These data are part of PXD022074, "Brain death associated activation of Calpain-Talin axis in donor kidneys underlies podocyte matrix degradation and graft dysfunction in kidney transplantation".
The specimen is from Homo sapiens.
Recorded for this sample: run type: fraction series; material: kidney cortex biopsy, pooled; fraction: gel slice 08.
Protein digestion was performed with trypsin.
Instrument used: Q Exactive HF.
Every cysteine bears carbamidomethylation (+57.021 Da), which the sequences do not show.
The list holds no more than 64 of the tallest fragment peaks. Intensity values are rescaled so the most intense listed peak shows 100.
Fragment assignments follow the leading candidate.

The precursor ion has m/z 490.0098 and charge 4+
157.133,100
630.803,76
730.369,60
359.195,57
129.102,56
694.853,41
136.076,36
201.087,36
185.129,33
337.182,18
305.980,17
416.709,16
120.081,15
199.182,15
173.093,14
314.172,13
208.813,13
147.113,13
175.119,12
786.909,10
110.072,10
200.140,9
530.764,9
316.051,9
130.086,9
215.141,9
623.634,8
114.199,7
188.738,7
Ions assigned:
y3+++	130.086
a2	157.133
internal AE-CO	173.093
y1	175.119
b2	185.129
internal AK	200.140
internal AE	201.087
internal LAE	314.172
y6++	359.195
y7++	416.709
y9++	530.764
y11++	630.803
y12++	694.853
y13++	730.369
y14++	786.909
First choice: ALAEIAKAELDDTPMRGR
Posterior probability: 99%
Formula: C82H141N25O28S; Calculated monoisotopic mass: 1956.0099 Da; Backbone bonds with an ion: 10 of 17; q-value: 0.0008; Stretches of unproven order: A1-L2, A3-E4, A8-E9, L10-D11, T13-M15, R16-G17